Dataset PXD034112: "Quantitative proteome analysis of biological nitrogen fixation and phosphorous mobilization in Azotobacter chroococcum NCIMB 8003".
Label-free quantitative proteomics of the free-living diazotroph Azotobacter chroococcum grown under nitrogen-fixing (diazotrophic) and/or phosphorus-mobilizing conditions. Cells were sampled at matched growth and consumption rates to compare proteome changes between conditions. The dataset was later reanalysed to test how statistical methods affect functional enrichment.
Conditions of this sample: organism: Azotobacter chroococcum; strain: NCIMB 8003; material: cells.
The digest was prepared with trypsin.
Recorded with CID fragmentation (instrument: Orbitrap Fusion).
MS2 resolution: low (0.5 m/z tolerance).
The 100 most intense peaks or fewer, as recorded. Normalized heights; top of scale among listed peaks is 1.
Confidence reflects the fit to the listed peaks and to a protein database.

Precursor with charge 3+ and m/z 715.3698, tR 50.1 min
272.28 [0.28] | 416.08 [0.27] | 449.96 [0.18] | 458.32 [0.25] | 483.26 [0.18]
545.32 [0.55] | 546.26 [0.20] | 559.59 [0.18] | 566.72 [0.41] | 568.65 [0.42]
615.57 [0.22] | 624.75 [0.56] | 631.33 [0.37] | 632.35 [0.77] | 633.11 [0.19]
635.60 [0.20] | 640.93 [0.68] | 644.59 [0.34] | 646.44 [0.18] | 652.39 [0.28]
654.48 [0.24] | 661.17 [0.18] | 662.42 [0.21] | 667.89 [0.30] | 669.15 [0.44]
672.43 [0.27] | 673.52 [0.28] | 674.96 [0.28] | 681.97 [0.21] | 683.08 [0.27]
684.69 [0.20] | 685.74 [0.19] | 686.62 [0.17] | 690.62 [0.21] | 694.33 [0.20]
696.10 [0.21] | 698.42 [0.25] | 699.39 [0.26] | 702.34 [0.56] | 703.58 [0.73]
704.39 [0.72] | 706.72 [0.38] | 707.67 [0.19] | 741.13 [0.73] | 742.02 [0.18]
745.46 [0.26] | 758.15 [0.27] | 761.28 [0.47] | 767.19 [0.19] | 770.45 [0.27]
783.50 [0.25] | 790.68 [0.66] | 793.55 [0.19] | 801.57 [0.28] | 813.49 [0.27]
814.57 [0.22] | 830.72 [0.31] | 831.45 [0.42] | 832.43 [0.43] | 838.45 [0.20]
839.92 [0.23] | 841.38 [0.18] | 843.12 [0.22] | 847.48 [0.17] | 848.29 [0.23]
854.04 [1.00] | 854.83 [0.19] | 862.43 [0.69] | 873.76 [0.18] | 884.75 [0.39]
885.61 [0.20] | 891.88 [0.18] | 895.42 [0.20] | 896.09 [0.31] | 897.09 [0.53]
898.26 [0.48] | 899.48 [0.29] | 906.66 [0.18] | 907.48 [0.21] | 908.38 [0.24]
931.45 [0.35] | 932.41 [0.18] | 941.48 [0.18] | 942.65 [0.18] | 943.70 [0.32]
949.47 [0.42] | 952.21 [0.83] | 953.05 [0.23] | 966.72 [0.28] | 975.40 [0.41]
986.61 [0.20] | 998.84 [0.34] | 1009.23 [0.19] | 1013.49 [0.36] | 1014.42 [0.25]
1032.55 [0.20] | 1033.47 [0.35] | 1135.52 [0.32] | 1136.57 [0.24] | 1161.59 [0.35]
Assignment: GRPYAPQGADWDKAVAQWK, 90%
Intensity explained: 12%; Bond coverage: 8 of 18
Explained peaks: 631.33: y5; 702.34: y6 +A; 566.72: y9²⁺ +WDK; 644.59: y17³⁺; 545.32: b5; 770.45: b7 +PQ; 449.96: b9²⁺ +GA; 1013.49: b10 +D; 906.66: b17²⁺; 546.26: b5 isotope; 1014.42: b10 isotope